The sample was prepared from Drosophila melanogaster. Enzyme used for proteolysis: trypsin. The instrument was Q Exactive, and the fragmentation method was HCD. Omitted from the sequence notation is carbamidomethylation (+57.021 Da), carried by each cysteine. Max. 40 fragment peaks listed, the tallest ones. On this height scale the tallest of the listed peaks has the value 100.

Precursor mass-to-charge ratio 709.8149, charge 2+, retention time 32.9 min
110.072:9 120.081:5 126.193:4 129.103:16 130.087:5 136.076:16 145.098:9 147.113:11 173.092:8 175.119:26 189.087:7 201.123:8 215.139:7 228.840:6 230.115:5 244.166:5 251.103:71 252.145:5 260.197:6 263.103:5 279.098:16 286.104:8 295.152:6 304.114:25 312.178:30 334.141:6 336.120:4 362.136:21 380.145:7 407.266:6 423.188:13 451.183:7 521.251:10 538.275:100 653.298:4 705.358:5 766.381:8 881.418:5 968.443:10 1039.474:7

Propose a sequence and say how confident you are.
DYTASDLDPEHR
Confidence: secure
Other candidates: none in contention

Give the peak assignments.
175.12 is y(1); 312.18 is y(2); 538.28 is y(4); 653.30 is y(5); 766.38 is y(6); 881.42 is y(7); 968.44 is y(8); 1039.47 is y(9); 279.10 is b(2); 380.15 is b(3); 451.18 is b(4); 295.15 is y(2)-NH3; 521.25 is y(4)-NH3; 362.14 is b(3)-H2O; 251.10 is a(2); 423.19 is a(4); 145.10 is int TA-CO; 173.09 is int TA; 110.07 is Imm-H; 136.08 is Imm-Y

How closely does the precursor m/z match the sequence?
Compared with the calculated m/z (709.8128), the error amounts to +3.0 ppm.

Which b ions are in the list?
b2, b3 and b4.

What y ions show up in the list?
y1, y2, y4, y5, y6, y7, y8 and y9.

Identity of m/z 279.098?
The ion b(2) gives the peak at m/z 279.098; it corresponds to the first 2 residues (DY), charge 1+.